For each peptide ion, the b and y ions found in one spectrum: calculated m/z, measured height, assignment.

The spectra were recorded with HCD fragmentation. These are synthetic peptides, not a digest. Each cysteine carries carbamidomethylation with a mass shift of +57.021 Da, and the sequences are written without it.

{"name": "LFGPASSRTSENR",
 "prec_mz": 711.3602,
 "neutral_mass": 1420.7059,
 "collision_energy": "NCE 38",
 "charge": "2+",
 "peakList": {"175.119": [54, "y1"], "261.160": [20, "b2"], "289.162": [100, "y2"], "318.181": [12, "b3"], "418.204": [4, "y3"], "425.212": [6, "y7^2"], "468.728": [4, "y8^2"], "504.247": [1, "y9^2"], "505.237": [10, "y4"], "552.773": [18, "y10^2"], "581.284": [36, "y11^2"], "606.284": [26, "y5"], "654.818": [24, "y12^2"], "816.436": [7, "b8"], "936.449": [1, "y8"], "1104.539": [2, "y10"], "1133.559": [32, "b11"], "1161.561": [5, "y11"], "1247.601": [12, "b12"]}}

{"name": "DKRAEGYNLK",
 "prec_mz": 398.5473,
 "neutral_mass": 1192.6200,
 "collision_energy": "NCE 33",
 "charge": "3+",
 "peakList": {"147.113": [100, "y1"], "200.619": [7, "b3^2"], "236.137": [2, "b4^2"], "244.129": [3, "b2"], "260.197": [29, "y2"], "269.155": [3, "y4^2"], "300.659": [6, "b5^2"], "329.169": [3, "b6^2"], "374.240": [23, "y3"], "397.706": [6, "y7^2"], "400.230": [5, "b3"], "410.701": [27, "b7^2"], "467.723": [61, "b8^2"], "471.267": [3, "b4"], "475.756": [33, "y8^2"], "524.265": [9, "b9^2"], "537.303": [10, "y4"], "539.804": [12, "y9^2"], "594.325": [24, "y5"], "600.310": [11, "b5"], "657.331": [11, "b6"], "723.367": [2, "y6"], "820.395": [24, "b7"], "934.438": [35, "b8"]}}

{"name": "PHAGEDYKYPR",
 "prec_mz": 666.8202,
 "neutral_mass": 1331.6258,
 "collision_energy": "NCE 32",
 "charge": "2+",
 "peakList": {"175.119": [4, "y1"], "235.119": [100, "b2"], "272.172": [10, "y2"], "306.156": [10, "b3"], "363.178": [2, "b4"], "435.235": [7, "y3"], "492.220": [2, "b5"], "549.764": [8, "y9^2"], "563.330": [3, "y4"], "607.247": [6, "b6"], "618.294": [84, "y10^2"], "726.393": [26, "y5"], "770.310": [1, "b7"], "841.420": [9, "y6"], "898.405": [2, "b8"], "970.463": [4, "y7"], "1027.484": [46, "y8"], "1061.469": [2, "b9"], "1098.521": [95, "y9"], "1235.580": [6, "y10"]}}

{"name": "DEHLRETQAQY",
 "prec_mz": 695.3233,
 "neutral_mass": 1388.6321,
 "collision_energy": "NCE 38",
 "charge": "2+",
 "peakList": {"182.081": [52, "y1"], "245.077": [9, "b2"], "310.140": [10, "y2"], "326.164": [8, "b5^2"], "382.136": [100, "b3"], "390.685": [15, "b6^2"], "441.209": [39, "b7^2"], "448.217": [4, "y7^2"], "495.220": [21, "b4"], "504.759": [2, "y8^2"], "505.239": [78, "b8^2"], "509.235": [4, "y4"], "540.757": [36, "b9^2"], "604.786": [3, "b10^2"], "651.321": [24, "b5"], "780.363": [20, "b6"], "881.411": [46, "b7"], "895.427": [26, "y7"], "1008.511": [29, "y8"], "1009.470": [74, "b8"], "1080.507": [52, "b9"], "1145.570": [7, "y9"], "1208.565": [8, "b10"]}}